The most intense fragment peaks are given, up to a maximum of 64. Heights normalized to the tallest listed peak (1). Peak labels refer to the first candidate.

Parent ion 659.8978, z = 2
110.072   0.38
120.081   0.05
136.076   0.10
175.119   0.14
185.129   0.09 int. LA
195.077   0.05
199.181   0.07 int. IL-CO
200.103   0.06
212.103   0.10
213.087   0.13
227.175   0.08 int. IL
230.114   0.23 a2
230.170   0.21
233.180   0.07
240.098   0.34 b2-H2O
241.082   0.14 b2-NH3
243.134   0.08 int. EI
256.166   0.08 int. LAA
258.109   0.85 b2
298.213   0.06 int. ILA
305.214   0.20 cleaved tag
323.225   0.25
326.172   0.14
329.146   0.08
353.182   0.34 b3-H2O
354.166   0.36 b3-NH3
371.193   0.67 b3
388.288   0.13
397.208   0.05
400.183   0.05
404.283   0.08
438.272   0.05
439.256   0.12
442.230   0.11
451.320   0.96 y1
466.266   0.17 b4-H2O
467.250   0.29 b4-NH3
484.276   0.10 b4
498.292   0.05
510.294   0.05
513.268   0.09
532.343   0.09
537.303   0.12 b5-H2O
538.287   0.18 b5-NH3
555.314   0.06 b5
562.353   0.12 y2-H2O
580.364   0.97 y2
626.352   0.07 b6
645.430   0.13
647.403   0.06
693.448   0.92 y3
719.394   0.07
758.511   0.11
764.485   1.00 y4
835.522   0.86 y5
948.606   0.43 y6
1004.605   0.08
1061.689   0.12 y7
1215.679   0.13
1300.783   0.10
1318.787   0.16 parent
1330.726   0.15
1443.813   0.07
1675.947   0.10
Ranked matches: {"QEILAALEK(+304.21)": "99%"}
Error: -1.4 ppm; Backbone bonds with an ion: 7 of 8; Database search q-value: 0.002; Protein's organism: Homo sapiens; Observed mass: 1317.781 Da; Residues the ladder does not order: Q1-E2

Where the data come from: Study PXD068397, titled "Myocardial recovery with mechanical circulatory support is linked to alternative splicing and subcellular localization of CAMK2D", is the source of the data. Source species: Homo sapiens. Digestion enzyme: trypsin. Tandem mass spectra were obtained on Q Exactive HF-X. Multiply charged fragments may be listed at their singly charged m/z, since the data were charge-deconvoluted.